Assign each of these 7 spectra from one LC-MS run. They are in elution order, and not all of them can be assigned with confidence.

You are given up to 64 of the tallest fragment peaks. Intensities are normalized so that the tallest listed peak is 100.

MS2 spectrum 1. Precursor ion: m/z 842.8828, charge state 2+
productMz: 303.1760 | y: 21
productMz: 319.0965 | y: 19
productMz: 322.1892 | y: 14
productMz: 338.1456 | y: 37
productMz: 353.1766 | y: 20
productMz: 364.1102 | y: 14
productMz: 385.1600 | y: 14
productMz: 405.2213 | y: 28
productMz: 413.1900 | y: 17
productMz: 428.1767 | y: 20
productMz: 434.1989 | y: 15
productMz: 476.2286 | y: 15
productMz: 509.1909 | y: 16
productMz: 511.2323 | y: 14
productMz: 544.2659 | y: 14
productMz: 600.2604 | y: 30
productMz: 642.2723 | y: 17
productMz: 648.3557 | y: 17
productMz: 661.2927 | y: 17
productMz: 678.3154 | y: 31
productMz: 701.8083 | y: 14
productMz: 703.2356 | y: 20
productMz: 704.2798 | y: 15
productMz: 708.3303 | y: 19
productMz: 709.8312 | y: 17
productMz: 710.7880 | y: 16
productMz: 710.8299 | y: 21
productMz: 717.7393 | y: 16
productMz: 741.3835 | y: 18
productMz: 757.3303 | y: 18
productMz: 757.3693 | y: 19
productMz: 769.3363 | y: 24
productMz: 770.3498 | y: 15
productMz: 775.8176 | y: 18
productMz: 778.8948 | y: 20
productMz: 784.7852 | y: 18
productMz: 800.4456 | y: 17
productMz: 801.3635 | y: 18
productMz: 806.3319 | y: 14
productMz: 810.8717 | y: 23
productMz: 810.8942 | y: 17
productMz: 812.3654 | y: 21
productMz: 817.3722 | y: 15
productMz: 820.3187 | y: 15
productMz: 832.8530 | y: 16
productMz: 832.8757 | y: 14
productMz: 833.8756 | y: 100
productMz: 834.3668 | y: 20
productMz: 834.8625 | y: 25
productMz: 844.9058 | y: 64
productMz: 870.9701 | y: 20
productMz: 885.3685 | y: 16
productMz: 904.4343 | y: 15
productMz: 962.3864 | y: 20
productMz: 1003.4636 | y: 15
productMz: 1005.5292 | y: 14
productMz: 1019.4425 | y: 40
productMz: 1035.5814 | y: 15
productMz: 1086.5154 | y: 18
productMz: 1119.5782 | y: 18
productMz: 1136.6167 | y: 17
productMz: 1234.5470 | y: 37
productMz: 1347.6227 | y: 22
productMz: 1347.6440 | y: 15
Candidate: EHAITNSGQFHC(+57.02)QR - 90%
Identified fragments: prec-H2O++ at 833.8756, y8+ at 1019.4425, y10+ at 1234.5470, b3+ at 338.1456, y4+ at 600.2604, prec-NH3++ M+1 at 834.8625, y11+ at 1347.6227, y2+ at 303.1760, prec-NH3++ at 834.3668, int. QFH at 413.1900, y12++ at 709.8312, int. HAI at 322.1892

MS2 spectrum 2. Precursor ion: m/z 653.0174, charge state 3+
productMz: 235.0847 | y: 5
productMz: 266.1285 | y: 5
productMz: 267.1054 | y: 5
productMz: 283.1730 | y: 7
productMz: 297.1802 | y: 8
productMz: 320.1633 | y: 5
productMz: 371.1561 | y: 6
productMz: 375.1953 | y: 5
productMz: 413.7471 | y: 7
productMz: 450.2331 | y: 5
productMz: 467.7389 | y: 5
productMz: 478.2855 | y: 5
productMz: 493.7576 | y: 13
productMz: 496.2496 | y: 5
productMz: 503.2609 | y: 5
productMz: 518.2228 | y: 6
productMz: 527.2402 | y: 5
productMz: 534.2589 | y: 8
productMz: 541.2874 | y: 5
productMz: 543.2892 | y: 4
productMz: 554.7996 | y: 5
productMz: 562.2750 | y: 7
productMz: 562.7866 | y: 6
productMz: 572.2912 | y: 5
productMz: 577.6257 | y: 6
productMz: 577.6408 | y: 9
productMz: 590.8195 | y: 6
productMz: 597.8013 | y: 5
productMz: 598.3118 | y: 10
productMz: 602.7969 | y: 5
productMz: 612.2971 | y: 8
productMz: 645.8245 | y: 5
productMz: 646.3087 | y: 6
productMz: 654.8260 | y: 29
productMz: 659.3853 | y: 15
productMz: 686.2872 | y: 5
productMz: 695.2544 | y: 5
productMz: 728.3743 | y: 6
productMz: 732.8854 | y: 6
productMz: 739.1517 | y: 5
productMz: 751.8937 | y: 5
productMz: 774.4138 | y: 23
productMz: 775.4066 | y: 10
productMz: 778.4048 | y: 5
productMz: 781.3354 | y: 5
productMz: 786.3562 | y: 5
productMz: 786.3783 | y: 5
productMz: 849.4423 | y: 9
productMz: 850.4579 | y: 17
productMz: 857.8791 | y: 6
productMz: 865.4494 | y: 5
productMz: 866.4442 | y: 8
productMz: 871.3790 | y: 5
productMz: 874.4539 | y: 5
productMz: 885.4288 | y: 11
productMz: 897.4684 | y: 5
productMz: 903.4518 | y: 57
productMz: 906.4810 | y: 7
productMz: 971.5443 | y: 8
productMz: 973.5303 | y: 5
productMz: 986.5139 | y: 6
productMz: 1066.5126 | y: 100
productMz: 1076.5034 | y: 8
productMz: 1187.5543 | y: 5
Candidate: KVEHGALVHHAGTVTC(+57.02)LK - 60%; alternatively another sequence or form - 40%
Identified fragments: y9++ at 493.7576, y8+ at 849.4423, b5-NH3+ at 534.2589, b9+ at 971.5443, y17-NH3++ at 906.4810, y9+ at 986.5139, y4-H2O+ at 503.2609, b10++ at 554.7996, y16++ at 865.4494, y7+ at 778.4048, b17-NH3++ at 897.4684

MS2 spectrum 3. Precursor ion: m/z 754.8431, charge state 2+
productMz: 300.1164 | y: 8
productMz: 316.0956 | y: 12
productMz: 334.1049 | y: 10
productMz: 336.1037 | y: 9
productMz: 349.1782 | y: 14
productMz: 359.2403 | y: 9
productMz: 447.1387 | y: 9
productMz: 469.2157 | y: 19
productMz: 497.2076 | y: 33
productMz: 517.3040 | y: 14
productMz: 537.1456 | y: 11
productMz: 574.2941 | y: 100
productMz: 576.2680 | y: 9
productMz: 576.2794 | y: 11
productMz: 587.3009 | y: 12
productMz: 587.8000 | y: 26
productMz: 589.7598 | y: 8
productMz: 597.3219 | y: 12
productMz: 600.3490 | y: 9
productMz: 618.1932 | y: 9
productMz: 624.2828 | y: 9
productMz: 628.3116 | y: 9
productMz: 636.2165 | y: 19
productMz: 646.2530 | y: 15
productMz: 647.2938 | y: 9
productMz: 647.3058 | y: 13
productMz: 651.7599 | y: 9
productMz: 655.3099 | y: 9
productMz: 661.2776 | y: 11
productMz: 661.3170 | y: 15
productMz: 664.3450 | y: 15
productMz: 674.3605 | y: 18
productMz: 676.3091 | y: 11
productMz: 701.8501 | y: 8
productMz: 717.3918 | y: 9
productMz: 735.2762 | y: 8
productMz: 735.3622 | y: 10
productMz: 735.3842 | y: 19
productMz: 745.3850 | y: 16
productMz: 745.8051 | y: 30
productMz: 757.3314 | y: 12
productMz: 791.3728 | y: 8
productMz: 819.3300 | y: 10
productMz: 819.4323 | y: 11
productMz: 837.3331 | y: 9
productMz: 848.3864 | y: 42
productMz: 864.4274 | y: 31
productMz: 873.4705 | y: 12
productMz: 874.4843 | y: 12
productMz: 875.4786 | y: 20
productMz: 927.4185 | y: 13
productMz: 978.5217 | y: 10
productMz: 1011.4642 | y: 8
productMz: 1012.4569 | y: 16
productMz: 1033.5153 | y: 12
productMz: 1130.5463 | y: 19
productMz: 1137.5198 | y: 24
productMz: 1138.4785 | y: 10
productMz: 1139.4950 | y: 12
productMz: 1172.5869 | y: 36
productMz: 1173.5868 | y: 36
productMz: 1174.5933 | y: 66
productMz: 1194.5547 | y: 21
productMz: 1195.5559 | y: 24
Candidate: SIDC(+57.02)C(+57.02)TVVPQSSR - 90%
Identified fragments: y5+ at 574.2941, b5+ at 636.2165, y3+ at 349.1782, y8+ at 873.4705, y9+ at 1033.5153, b5-H2O+ at 618.1932
Probable second peptide in the scan: ESVGGDTEAM(+15.99)ASALR (2+), giving y3+ at 359.2403, y6+ at 664.3450, y7+ at 735.3842, y8+ at 864.4274, y11+ at 1137.5198

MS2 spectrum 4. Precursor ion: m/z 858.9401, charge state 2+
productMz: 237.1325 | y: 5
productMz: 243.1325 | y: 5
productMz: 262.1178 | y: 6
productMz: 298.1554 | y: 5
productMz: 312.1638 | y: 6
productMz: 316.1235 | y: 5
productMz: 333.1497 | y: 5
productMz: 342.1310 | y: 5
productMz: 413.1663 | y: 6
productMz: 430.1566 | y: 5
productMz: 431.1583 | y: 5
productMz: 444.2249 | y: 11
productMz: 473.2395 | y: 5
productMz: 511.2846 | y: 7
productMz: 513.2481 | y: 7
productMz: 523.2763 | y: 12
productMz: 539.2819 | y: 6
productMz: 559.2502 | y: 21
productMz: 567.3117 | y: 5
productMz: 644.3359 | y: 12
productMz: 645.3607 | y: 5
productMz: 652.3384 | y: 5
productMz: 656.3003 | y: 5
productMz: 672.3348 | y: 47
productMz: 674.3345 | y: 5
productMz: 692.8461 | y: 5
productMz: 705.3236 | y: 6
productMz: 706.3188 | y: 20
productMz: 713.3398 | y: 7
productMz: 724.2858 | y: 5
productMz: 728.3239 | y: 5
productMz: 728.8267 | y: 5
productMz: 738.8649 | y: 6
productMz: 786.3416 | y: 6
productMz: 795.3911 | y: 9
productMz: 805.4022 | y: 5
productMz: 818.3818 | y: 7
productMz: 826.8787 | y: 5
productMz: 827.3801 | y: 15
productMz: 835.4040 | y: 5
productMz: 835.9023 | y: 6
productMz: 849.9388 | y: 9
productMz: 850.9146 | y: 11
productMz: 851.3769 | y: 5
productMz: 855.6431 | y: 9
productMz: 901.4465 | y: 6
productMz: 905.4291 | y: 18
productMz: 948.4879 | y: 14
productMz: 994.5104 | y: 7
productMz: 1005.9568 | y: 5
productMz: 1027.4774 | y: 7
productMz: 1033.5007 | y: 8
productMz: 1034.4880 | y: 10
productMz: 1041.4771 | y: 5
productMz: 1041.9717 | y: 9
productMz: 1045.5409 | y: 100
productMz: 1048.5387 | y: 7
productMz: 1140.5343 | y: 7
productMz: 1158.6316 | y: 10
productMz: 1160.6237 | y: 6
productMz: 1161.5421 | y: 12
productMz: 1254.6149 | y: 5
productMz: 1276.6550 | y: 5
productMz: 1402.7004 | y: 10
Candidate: KWEDLPPQAQSYVR - 99%
Identified fragments: y9+ at 1045.5409, b5+ at 672.3348, b4+ at 559.2502, y8+ at 948.4879, a5+ at 644.3359, y9++ at 523.2763, b3+ at 444.2249, y12+ at 1402.7004, y10+ at 1158.6316, prec-H2O++ at 849.9388, b8+ at 994.5104, b12-H2O++ at 713.3398, int. WED at 431.1583, y12-H2O++ at 692.8461, b2-NH3+ at 298.1554, y5+ at 652.3384

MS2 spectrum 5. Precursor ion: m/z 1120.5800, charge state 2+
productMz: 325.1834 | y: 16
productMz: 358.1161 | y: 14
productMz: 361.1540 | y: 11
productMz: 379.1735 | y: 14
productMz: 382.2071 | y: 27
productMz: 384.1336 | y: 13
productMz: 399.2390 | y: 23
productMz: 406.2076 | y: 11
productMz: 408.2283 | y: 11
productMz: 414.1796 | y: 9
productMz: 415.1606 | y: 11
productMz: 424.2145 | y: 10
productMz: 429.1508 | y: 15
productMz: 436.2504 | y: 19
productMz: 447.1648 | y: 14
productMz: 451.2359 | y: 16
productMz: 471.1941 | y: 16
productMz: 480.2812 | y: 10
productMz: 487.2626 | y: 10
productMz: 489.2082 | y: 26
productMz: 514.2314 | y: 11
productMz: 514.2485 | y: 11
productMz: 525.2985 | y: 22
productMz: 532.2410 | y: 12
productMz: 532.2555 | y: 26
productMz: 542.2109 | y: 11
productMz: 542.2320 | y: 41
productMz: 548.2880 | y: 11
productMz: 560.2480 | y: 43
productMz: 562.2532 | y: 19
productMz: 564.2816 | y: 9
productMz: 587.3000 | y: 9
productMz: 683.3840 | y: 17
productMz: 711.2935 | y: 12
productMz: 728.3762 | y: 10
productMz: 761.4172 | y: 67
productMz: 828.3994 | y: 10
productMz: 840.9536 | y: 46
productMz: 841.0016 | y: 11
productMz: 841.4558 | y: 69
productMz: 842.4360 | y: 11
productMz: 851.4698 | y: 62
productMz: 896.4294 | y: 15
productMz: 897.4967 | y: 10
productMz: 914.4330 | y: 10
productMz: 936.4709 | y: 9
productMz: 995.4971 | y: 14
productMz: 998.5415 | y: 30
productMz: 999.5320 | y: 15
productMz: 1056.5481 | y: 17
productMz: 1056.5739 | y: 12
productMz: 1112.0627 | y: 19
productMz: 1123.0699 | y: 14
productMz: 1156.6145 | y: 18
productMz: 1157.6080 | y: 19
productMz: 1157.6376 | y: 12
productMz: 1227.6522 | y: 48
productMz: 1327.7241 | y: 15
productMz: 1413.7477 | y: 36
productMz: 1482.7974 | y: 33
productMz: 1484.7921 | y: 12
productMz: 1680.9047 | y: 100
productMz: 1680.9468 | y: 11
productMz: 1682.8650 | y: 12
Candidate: AAGC(+57.02)SIPVASVATGFPAGQTHLK - 90%
Identified fragments: y17+ at 1680.9047, y17++ M+1 at 841.4558, y8+ at 851.4698, y12+ at 1227.6522, y17++ at 840.9536, b6+ at 560.2480, b6-H2O+ at 542.2320, y14+ at 1413.7477, y9+ at 998.5415, a6+ at 532.2555, int. PVASVA at 525.2985, y11+ M+1 at 1157.6080, prec-NH3++ at 1112.0627, y11+ at 1156.6145, y6+ at 683.3840, b10-H2O+ at 896.4294, b5-H2O+ at 429.1508, b5+ at 447.1648, b11-H2O+ at 995.4971, y15+ at 1484.7921, int. C(+57.02)SI at 361.1540, y18++ at 897.4967, b10+ at 914.4330

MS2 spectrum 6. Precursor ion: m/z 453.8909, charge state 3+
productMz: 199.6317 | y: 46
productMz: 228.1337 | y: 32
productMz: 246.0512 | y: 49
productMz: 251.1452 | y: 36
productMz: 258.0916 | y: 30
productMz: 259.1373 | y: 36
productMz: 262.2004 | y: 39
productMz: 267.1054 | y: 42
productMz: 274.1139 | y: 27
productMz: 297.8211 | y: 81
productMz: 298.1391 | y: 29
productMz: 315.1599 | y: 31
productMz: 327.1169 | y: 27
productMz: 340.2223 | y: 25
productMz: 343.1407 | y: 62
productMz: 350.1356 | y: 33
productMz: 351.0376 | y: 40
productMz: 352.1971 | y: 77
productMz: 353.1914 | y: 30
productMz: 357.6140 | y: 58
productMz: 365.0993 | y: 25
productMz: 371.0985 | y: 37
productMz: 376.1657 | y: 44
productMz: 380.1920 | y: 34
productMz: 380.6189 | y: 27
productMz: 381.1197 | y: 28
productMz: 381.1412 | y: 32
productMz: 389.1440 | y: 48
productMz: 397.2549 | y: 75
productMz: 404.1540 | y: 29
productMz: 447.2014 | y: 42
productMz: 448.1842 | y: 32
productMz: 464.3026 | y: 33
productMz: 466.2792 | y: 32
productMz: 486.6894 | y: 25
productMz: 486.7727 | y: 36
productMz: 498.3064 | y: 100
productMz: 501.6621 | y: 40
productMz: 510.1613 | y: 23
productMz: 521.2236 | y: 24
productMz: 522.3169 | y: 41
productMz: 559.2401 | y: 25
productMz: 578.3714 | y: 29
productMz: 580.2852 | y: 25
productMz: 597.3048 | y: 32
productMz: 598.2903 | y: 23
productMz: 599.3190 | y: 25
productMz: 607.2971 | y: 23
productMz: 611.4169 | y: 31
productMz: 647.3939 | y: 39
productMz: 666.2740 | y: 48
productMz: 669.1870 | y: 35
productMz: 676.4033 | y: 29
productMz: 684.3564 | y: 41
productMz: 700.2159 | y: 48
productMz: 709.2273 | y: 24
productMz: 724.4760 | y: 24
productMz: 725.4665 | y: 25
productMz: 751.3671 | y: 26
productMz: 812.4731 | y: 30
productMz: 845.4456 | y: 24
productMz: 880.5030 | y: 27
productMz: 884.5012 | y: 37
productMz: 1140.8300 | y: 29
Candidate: DC(+57.02)LSC(+57.02)LLTHLK - 90%
Identified fragments: y4+ at 498.3064, y3+ at 397.2549, b3+ at 389.1440, y7+ at 884.5012, y6+ at 724.4760, b10-H2O++ at 598.2903, b10++ at 607.2971

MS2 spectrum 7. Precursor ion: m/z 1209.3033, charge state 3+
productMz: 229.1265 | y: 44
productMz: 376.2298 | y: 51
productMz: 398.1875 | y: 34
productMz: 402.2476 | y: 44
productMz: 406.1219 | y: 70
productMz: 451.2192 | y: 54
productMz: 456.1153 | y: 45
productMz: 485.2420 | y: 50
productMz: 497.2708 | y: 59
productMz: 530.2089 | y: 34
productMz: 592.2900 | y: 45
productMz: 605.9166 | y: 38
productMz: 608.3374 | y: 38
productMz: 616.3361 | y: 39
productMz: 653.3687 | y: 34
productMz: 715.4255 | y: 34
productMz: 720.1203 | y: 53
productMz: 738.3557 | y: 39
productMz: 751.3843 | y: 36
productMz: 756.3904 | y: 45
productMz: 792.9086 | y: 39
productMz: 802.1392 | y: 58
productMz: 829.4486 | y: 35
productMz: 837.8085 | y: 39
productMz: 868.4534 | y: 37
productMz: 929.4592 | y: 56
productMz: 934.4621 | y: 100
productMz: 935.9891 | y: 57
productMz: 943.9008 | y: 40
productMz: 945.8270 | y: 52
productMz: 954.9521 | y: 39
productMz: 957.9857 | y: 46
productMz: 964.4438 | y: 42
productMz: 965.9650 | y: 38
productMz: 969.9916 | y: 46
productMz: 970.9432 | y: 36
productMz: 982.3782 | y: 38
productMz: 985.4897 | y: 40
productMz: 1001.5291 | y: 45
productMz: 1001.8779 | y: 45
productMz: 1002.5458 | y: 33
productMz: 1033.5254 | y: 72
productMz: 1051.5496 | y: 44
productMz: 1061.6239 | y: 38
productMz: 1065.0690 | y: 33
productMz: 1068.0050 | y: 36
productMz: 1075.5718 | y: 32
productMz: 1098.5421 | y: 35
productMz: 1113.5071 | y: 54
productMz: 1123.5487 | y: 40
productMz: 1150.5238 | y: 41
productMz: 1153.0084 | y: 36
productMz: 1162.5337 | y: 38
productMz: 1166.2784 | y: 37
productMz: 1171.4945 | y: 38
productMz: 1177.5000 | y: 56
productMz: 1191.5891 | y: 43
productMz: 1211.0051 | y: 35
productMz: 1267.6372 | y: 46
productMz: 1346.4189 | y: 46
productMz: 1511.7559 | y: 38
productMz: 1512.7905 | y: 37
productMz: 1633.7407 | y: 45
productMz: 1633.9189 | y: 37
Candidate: LVEGEINPGQTC(+57.02)LVIEDVVTSGASVLETVEVLQK - 60%; alternatively IEQLHQEQANNDSFLLAELLSDYIRLLAIVR via the M+1 peak - 10%; alternatively another sequence or form - 30%
More than one sequence is compatible with the scan.
Identified fragments, assuming the first: b7-NH3+ at 738.3557, y6+ at 715.4255

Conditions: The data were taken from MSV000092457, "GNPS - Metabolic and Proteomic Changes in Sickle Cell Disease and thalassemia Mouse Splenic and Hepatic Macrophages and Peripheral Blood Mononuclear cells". Origin (species): Mus musculus. The study asks how macrophage metabolism and proteome are reprogrammed in two mouse models of beta-globin disorders: Berkeley sickle cell mice (Berk-ss) and beta-thalassemia mice (Hbbth3/+). Both are compared with background C57BL6/J mice. Spleen macrophages, liver macrophages and peripheral blood mononuclear cells were profiled by metabolomics and proteomics. Macrophages isolated from spleen and liver, plus peripheral blood mononuclear cells, from mice; metabolomic and proteomic LC-MS on a timsTOF Pro 2. The sample: material: spleen macrophages; health: beta-thalassemia; genotype: Hbbth3/+ (heterozygous beta1/beta2 globin deletion). The proteins were cleaved with trypsin. These spectra were measured on timsTOF Pro 2.